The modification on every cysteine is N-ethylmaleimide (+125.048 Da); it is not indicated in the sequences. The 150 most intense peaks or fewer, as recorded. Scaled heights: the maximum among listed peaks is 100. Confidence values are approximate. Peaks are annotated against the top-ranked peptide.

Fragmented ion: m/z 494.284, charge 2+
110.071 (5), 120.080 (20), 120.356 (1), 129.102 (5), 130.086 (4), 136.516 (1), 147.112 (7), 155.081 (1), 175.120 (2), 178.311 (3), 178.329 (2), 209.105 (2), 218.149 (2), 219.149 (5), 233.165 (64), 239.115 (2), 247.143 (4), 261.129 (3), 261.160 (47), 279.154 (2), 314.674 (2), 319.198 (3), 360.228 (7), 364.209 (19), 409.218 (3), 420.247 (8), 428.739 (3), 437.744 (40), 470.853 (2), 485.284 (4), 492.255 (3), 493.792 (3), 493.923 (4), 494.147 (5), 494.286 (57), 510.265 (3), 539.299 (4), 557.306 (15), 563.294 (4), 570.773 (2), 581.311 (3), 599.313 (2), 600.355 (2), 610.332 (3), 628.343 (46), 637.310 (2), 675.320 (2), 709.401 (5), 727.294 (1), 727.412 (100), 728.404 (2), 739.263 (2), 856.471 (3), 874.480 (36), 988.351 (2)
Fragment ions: 110.07 -> imm. H | 120.08 -> imm. F | 129.10 -> y1-H2O | 130.09 -> y1-NH3 | 147.11 -> y1 | 209.11 -> AH internal | 218.15 -> y2 | 219.15 -> FV-CO internal | 233.17 -> a2 | 239.12 -> HT internal | 247.14 -> FV internal | 261.16 -> b2 | 279.15 -> y5++ | 314.67 -> y6++ | 319.20 -> y3 | 360.23 -> b3 | 364.21 -> y7++ | 409.22 -> VAHT internal | 420.25 -> y4 | 428.74 -> y8-H2O++ | 437.74 -> y8++ | 485.28 -> prec-H2O++ | 494.29 -> prec++ | 539.30 -> y5-H2O | 557.31 -> y5 | 610.33 -> y6-H2O | 628.34 -> y6 | 709.40 -> y7-H2O | 727.41 -> y7 | 856.47 -> y8-H2O | 874.48 -> y8
Match: IFVAHTTAK - 99%
Modifications: none
Formula: C46H74N12O12
Calculated monoisotopic mass: 986.5549 Da
Matched intensity: 90%
Backbone bonds with an ion: 8 of 8
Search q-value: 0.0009

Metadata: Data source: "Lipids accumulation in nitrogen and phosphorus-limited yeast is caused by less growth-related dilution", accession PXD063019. Species in the dataset: Yarrowia lipolytica and Rhodotorula toruloides. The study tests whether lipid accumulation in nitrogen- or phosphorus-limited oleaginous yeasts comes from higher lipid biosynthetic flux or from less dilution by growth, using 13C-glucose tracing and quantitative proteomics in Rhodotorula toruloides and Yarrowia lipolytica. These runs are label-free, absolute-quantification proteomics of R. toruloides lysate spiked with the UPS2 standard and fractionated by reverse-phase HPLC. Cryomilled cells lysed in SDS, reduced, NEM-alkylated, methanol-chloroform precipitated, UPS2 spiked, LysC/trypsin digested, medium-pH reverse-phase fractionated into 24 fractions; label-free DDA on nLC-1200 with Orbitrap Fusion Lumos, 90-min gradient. The digest was prepared with trypsin. For these spectra the fragmentation method was HCD.